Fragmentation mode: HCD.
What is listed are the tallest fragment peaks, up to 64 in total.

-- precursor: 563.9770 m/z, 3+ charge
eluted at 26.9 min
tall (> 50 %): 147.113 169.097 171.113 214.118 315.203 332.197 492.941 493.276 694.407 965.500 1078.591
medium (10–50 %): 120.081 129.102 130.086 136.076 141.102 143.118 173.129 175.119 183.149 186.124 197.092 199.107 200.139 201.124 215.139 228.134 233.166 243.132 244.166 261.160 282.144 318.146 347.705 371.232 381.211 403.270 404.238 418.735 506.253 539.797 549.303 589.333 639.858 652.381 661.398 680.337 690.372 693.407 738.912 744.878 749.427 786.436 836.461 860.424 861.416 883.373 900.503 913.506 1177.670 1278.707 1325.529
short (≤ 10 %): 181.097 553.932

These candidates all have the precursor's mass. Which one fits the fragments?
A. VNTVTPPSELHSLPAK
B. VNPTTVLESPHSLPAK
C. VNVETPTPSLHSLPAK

VNPTTVLESPHSLPAK, labeled B. For the b and y ions, the match counts are 7 for A, 16 for B and 5 for C.

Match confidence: almost certain
Peak identities: {"y1-H2O": 129.102, "y1-NH3": 130.086, "y1": 147.113, "a2": 186.124, "b2-NH3": 197.092, "y2-H2O": 200.139, "y2-NH3": 201.124, "b2": 214.118, "y3": 315.203, "y8²⁺": 418.735, "y14³⁺": 492.941, "y14³⁺+i": 493.276, "y10²⁺": 539.797, "y11²⁺": 589.333, "y12²⁺": 639.858, "y6": 652.381, "y13²⁺": 690.372, "y14²⁺": 738.912, "y7": 749.427, "y8": 836.461, "y9": 965.500, "y10": 1078.591, "y11": 1177.670, "y12": 1278.707}